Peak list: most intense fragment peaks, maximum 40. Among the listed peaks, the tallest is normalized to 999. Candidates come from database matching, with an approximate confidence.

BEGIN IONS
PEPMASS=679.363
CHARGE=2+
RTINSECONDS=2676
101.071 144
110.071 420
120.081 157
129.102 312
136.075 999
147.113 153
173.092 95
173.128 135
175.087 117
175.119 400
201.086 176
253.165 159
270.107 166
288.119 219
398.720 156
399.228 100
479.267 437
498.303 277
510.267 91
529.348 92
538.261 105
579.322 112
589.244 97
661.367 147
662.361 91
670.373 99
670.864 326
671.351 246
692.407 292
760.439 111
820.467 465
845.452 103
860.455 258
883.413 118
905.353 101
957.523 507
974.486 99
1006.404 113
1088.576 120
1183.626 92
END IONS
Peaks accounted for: y1+ at 175.119, y4+ at 529.348, y5+ at 692.407, y6+ at 820.467, y7+ at 957.523, y7++ at 479.267, y9++ at 579.322, b2+ at 201.086, b3+ at 288.119, b5+ at 538.261, b3-H2O+ at 270.107, a2+ at 173.092, a5+ at 510.267, Q immonium at 101.071, H immonium at 110.071, Y immonium at 136.075
Putative IDs:
1. AESIHQYLLQR 0.99
PTMs: none
Elemental formula: C60H96N18O18
Matched intensity: 56%
Protein match: Puromycin-sensitive aminopeptidase (NPEPPS, P55786)
Measured neutral mass: 1356.711 Da

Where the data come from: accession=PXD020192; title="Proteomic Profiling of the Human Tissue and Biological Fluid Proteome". The biological source of the sample is Homo sapiens. Sample details: material: frontal cortex; clinical group: normal. Proteolysis: trypsin. Acquired on Q Exactive HF with HCD.